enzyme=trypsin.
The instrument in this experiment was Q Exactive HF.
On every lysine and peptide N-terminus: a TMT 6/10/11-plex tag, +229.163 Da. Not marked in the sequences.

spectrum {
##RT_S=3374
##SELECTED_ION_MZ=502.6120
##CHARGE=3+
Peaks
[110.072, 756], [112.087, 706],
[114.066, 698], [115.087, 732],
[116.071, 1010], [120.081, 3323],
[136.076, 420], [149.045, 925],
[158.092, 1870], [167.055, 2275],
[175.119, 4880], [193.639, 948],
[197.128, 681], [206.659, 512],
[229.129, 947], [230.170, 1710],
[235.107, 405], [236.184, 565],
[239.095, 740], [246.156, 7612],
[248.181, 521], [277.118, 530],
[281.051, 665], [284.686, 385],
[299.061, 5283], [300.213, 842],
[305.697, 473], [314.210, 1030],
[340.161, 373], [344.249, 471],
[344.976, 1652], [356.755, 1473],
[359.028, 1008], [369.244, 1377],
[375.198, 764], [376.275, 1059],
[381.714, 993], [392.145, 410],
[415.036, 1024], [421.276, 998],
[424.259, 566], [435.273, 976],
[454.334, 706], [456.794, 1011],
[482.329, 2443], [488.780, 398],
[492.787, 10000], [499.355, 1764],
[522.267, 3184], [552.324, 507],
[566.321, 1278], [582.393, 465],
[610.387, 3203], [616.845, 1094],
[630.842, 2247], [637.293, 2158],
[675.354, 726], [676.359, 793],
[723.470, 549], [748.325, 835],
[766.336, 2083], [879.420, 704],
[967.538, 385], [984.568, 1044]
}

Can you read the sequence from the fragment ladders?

Charge 3+ and m/z 502.6120 put the neutral mass of the precursor at 1504.814 Da.

Beginning at water plus a proton (19.018), read the y ions from the C-terminus:
y1 175.119: +156.101 = R
y2 246.156: +71.037 = A
y3 375.198: +129.042 = E
y4 522.267: +147.069 = F
y5 637.293: +115.026 = D
y6 766.336: +129.043 = E
y7 879.420: +113.084 = L/I
The last y ion falls 626.40 short of MH+, which corresponds to an open gap

b ladder as read from the N-terminus, with a proton (1.007) as the base:
b2 499.355: +498.348 = a gap (could be L/I + R, after taking off the terminal +229.16, in either order)
b(n) 984.568: +485.213 = an open gap

Across the two ladders, b 499.355 to the complement of y 879.420: 128.05 = Q

Together the steps give (498.348 Da)QLEDFEAR, with each open stretch written as its mass. Any L could be I.

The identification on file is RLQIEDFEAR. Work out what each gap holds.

498.348: [TMT6plex]-RL, 498.348 by calculation
Whole peptide: calculated 1504.820 Da, measured 1504.814.

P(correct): 0.99
Annotation: b6^2 492.787, y2 246.156, y1 175.119, imm. F 120.081, b3-NH3 610.387, y4 522.267, b2-NH3 482.329, b8^2 630.842, y5 637.293, y6 766.336, y1-NH3 158.092, b2 499.355, whole tag 230.170, b7^2 566.321, b6 984.568, b3^2 314.210, b5^2 435.273, b1^2 193.639, y2-NH3 229.129, y6-H2O 748.325, y3 375.198, imm. R-NH3 112.087, y7 879.420, b4-NH3 723.470, FE internal 277.118, b3-NH3^2 305.697, EDF internal 392.145, b6-NH3 967.538